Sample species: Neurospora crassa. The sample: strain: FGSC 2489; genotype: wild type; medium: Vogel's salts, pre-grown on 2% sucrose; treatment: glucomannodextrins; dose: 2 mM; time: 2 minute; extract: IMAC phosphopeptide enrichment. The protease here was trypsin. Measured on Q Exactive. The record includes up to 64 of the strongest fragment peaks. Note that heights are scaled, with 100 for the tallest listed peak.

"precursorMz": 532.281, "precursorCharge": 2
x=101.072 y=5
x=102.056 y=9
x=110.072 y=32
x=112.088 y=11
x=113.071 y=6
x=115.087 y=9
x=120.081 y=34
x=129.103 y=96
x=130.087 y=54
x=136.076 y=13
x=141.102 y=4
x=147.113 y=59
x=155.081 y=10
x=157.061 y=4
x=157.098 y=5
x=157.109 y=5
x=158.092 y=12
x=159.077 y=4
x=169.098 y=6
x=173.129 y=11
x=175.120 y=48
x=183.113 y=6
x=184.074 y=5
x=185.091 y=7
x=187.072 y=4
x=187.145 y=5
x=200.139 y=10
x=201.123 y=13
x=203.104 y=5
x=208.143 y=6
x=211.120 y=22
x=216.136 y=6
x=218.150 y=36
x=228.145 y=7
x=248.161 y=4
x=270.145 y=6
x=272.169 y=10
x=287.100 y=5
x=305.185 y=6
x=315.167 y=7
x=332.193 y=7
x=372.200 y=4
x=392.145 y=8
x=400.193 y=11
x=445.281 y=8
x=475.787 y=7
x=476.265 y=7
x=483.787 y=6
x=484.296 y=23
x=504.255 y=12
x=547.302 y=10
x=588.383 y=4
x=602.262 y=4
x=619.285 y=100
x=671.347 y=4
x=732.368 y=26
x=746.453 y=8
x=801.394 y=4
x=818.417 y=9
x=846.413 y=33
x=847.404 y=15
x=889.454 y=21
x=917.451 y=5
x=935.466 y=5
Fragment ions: [(102.056, "Imm-E"), (112.088, "Imm-R-NH3"), (120.081, "Imm-F"), (129.103, "y1-H2O"), (130.087, "y1-NH3"), (147.113, "y1"), (200.139, "y2-H2O"), (201.123, "y2-NH3"), (211.120, "b2-NH3"), (218.150, "y2"), (228.145, "b2"), (315.167, "y3-NH3"), (332.193, "y3"), (392.145, "internal FED"), (445.281, "y4"), (476.265, "a4"), (504.255, "b4"), (602.262, "b5-NH3"), (619.285, "b5"), (732.368, "b6"), (818.417, "a7"), (846.413, "b7"), (889.454, "a8"), (917.451, "b8")]
Call: ARFEDLNAK
How sure: 99%
Modified residues: none | Formula: C46H74N14O15 | Calculated monoisotopic mass: 1062.5458 Da | Intensity explained: 63% | Cleavages seen: 6 of 8 | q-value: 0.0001 | Protein match: non-chaperonin molecular chaperone ATPase (hsp70-2, Q7RW06) | Taxon: Neurospora crassa | Residues whose order the peaks leave open: A1-R2, F3-E4